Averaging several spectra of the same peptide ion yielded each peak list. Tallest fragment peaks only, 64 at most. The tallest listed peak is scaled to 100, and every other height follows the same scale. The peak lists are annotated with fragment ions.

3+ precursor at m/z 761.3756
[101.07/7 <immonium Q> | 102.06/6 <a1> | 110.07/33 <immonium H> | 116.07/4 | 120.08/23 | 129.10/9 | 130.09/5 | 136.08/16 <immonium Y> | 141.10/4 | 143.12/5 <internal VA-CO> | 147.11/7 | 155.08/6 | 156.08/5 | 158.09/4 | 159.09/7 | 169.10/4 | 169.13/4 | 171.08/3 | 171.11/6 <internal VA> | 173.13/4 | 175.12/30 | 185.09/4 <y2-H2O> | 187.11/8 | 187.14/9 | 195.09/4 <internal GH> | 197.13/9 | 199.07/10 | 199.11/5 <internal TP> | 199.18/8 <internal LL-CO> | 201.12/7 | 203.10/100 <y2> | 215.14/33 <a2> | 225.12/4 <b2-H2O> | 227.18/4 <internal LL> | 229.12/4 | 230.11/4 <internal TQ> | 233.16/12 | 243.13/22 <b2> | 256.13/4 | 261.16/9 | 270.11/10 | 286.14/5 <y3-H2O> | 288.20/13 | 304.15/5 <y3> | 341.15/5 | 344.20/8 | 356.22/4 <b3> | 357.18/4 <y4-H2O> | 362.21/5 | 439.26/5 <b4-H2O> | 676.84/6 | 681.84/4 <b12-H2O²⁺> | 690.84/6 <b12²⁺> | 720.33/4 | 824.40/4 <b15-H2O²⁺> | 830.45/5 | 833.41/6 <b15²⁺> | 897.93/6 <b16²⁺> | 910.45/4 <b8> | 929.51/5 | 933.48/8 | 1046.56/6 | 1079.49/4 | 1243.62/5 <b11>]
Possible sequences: {"ELLTQMGHLYGHVADELATPS": "90%"}
PTMs: none
Calculated monoisotopic mass: 2281.1049 Da
Matched intensity: 54%
Cleavages seen: 9 of 20
Source protein: Aspartate-semialdehyde dehydrogenase (asd, P0A9Q9)
Protein positions: 174-194
Taxon: Escherichia coli
Order not fixed by the main ion series: E1-L2, T4-H8, L9-G11, V13-D15, L17-A18, P20-S21

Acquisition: Taxonomy: Escherichia coli. The fragmentation method was HCD.